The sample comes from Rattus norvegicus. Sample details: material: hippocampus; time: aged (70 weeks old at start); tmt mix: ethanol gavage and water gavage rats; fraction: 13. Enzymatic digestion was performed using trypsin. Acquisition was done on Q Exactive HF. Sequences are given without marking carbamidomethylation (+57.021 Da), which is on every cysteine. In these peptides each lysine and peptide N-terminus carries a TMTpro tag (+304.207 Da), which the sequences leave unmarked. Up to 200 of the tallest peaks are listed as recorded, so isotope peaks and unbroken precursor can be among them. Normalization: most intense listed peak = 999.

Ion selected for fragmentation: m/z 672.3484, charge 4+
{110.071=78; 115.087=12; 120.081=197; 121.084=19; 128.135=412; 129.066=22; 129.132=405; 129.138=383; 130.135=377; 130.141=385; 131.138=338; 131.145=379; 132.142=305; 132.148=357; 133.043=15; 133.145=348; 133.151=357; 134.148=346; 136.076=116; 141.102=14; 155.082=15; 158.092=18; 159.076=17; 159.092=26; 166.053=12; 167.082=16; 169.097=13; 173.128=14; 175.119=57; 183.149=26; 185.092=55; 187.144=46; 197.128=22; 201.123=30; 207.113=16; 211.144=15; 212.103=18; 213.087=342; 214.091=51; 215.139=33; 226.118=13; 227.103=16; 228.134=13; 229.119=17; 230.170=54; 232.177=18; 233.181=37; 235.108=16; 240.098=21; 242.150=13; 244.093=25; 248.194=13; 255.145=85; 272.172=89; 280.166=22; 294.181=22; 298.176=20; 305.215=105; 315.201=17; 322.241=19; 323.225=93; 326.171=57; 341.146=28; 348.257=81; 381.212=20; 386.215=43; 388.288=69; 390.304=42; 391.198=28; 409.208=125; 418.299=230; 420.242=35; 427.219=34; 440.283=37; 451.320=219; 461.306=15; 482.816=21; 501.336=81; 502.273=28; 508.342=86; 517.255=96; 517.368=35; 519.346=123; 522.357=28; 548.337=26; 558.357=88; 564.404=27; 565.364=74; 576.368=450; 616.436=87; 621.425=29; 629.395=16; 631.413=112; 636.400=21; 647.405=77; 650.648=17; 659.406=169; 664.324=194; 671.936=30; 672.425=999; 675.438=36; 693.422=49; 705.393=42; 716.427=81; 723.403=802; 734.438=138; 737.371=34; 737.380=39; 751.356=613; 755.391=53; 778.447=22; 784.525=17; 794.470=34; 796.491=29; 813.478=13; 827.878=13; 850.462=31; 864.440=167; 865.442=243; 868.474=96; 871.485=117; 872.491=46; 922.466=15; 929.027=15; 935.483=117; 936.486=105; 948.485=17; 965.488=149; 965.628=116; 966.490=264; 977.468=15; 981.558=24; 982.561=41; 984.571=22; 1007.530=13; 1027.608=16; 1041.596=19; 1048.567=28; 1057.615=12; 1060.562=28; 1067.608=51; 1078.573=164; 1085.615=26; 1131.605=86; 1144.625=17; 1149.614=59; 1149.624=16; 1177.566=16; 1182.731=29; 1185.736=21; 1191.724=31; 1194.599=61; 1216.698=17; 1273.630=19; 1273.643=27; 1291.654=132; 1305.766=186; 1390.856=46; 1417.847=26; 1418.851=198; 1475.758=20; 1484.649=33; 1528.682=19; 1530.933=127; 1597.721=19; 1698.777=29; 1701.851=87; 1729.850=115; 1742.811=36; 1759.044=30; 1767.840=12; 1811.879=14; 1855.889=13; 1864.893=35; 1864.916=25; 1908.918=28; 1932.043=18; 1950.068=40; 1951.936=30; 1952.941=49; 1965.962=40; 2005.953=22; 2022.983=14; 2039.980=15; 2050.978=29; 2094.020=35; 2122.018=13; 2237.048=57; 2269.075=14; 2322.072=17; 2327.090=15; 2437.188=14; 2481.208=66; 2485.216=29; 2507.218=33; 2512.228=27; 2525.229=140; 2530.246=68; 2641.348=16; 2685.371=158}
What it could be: {"ITQSPLTICFPEYTGANK plus a calcium ion in place of two protons (+37.947 Da), site not determined": "fairly high, 90%"}
Identified fragments: {"120.081": "imm. F", "121.084": "imm. F isotope", "128.135": "reporter", "129.132": "reporter", "129.138": "reporter", "130.135": "reporter", "130.141": "reporter", "131.138": "reporter", "131.145": "reporter", "132.142": "reporter", "132.148": "reporter", "133.043": "imm. C(cam)", "133.145": "reporter", "133.151": "reporter", "134.148": "reporter", "136.076": "imm. Y", "305.215": "tag ion", "390.304": "a1", "418.299": "b1", "451.320": "y1", "501.336": "b2-H2O", "519.346": "b2", "548.337": "y2-NH3", "565.364": "y2", "629.395": "b3-H2O", "636.400": "y3", "647.405": "b3", "693.422": "y4", "716.427": "b4-H2O", "734.438": "b4", "794.470": "y5", "813.478": "b5-H2O", "1027.608": "b7-H2O", "1528.682": "y10", "1701.851": "a12", "1729.850": "b12", "1742.811": "y12", "1855.889": "y13", "1952.941": "y14", "2022.983": "a15", "2039.980": "y15", "2050.978": "b15", "2094.020": "a16", "2122.018": "b16", "2269.075": "y17"}